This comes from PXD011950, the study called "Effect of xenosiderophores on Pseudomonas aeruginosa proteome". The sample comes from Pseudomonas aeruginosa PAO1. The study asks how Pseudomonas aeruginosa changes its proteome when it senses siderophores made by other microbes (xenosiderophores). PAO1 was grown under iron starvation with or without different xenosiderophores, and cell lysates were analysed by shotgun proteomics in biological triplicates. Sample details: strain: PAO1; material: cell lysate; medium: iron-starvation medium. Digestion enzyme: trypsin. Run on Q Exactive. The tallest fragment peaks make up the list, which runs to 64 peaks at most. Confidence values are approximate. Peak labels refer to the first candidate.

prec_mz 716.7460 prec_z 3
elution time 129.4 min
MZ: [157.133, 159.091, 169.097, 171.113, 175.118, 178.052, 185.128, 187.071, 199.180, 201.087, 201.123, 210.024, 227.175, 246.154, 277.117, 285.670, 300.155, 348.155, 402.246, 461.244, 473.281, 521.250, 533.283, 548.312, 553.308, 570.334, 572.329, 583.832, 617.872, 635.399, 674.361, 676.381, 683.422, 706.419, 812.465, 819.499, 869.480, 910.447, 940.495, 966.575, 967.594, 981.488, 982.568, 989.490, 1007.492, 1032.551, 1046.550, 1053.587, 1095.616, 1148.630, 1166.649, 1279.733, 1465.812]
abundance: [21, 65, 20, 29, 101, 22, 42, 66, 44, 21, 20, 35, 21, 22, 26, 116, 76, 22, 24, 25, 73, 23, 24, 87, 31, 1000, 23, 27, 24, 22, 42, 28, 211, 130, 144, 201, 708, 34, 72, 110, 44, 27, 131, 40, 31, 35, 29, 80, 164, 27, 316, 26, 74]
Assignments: 570.334 y6 | 869.480 y9 | 1166.649 b11 | 683.422 y7 | 819.499 b8 | 1095.616 b10 | 812.465 y8 | 982.568 y10 | 706.419 b7 | 285.670 y6(2+) | 966.575 b9 | 175.118 y1 | 548.312 b10(2+) | 1053.587 y11 | 300.155 int. LGE | 1465.812 b14 | 473.281 y5 | 187.071 int. GE | 199.180 a2 | 185.128 int. AL | 553.308 y6-17 | 171.113 int. LG | 1148.630 b11-18 | 583.832 b11(2+) | 1279.733 b12 | 277.117 int. FE | 402.246 y4 | 246.154 y2 | 348.155 int. FEA | 157.133 int. AL-28 | 227.175 b2 | 201.087 int. EA | 169.097 int. PA | 201.123 int. LS
First choice: LLLSHAALFEALGELPAGVAR (99%)
Modified residues: none
Chemical formula: C99H162N26O27
Theoretical neutral mass: 2147.2103 Da
Explained intensity: 87%
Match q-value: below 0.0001
Source protein: PvdL (pvdL, Q9I157)
Residues: 2286-2306
Taxon: Pseudomonas aeruginosa
Observed mass: 2147.216 Da
Residues the ladder does not order: L3-A7, G18-V19